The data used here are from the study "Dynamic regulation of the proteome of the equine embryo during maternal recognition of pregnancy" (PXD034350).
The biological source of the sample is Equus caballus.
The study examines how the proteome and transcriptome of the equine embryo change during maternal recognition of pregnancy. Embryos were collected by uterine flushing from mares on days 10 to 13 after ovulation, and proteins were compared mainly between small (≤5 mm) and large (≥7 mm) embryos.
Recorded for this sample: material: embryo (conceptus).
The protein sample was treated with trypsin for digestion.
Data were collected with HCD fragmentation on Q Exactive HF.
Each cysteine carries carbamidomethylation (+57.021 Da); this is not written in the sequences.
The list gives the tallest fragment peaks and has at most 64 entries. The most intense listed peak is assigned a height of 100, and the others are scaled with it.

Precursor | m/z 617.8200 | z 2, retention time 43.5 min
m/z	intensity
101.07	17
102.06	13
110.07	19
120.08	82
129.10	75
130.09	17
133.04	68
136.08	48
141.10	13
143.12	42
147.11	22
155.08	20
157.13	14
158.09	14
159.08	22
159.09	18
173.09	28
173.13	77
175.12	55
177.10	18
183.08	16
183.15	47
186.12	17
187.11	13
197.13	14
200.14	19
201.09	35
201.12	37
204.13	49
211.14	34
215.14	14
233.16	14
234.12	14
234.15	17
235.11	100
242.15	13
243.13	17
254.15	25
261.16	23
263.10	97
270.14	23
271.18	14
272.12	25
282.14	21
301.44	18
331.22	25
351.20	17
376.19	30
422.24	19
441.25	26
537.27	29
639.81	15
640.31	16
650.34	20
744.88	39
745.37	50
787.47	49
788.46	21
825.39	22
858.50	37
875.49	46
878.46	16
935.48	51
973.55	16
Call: unidentified
Neutral mass: 1233.625 Da